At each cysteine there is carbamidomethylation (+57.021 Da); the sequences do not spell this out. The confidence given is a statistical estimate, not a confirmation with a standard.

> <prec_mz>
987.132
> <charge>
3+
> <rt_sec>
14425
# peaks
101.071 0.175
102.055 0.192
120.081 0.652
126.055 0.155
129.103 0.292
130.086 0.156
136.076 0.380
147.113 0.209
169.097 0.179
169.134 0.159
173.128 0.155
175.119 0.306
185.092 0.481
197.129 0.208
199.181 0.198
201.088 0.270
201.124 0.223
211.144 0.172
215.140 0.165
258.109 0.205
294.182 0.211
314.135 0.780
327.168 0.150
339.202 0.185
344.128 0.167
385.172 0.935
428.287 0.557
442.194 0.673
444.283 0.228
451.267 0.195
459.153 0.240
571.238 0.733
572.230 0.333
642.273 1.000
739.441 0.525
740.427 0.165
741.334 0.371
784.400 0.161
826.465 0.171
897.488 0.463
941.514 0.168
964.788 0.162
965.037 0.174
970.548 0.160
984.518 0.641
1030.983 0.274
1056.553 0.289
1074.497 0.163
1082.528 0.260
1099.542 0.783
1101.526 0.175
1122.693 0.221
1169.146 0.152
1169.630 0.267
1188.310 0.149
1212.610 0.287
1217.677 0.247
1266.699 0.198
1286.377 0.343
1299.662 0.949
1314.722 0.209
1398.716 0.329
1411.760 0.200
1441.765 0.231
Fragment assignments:
  175.119 y1
  451.267 y3
  897.488 y7
  984.518 y8
  1099.542 y9
  1212.610 y10
  1299.662 y11
  1398.716 y12
  1030.983 y18++
  1074.497 y19++
  185.092 b2
  314.135 b3
  385.172 b4
  442.194 b5
  571.238 b6
  642.273 b7
  741.334 b8
  1082.528 y9-NH3
  1101.526 y20-NH3++
  173.128 int(SL-CO)
  201.088 int(AE)
  201.124 int(SL)
  258.109 int(EAG)
  344.128 int(PMD)
  459.153 int(PMDD)
  102.055 Imm-E
  120.081 Imm-F
  136.076 Imm-Y
Match: [+42.0106]-AAEAGEAVASPMDDGFVSLDSPSYVLYR
Confidence: very high, 99%
Modifications: acetylation on the N-terminus
Chemical formula: C130H195N31O46S
Calculated mass: 2958.3593 Da
Cleavages seen: 17 of 27
Taxon: Homo sapiens
Residues whose order the peaks leave open: A1-A2, P11-F16, P22-V25, L26-Y27

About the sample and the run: The sample material stems from Homo sapiens. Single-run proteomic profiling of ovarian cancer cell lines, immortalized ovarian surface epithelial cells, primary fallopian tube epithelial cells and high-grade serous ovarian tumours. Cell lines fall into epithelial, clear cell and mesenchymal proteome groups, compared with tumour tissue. Recorded for this sample: material: cell line; strain: OVISE. Which fragmentation method? HCD.